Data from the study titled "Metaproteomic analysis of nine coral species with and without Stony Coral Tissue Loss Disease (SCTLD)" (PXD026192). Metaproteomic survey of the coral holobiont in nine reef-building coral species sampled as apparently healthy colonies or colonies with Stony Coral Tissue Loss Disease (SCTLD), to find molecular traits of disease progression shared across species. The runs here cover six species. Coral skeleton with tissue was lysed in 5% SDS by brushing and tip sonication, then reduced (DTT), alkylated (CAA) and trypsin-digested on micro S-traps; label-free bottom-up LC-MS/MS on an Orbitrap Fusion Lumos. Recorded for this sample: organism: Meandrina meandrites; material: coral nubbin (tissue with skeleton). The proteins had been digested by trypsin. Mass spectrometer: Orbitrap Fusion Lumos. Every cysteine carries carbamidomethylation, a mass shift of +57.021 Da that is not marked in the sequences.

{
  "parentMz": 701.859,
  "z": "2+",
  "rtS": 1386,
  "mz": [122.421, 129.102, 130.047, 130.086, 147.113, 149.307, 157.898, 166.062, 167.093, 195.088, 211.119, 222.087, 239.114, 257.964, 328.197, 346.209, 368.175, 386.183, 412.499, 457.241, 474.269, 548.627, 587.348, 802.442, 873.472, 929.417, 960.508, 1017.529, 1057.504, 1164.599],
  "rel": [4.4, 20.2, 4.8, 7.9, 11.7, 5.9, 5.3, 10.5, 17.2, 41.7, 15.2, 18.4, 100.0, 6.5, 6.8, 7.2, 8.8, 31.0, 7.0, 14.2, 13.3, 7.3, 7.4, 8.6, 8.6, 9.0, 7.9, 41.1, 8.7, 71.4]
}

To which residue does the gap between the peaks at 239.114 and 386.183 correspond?
Subtraction gives 147.069, which matches the residue mass of phenylalanine (F) (147.068).

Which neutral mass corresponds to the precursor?
(m/z − 1.00728) × 2 = 1401.703 Da.

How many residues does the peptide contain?
Length: 13 residues.

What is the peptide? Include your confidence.
- THFGSANTLQQAK, firm, 99%

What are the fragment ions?
147.11 y1, 346.21 y3, 474.27 y4, 587.35 y5, 802.44 y7, 873.47 y8, 960.51 y9, 1017.53 y10, 1164.60 y11, 239.11 b2, 386.18 b3, 1057.50 b10, 129.10 y1-H2O, 130.09 y1-NH3, 328.20 y3-H2O, 457.24 y4-NH3, 368.18 b3-H2O, 211.12 a2

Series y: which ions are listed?
y1, y3, y4, y5, y7, y8, y9, y10 and y11.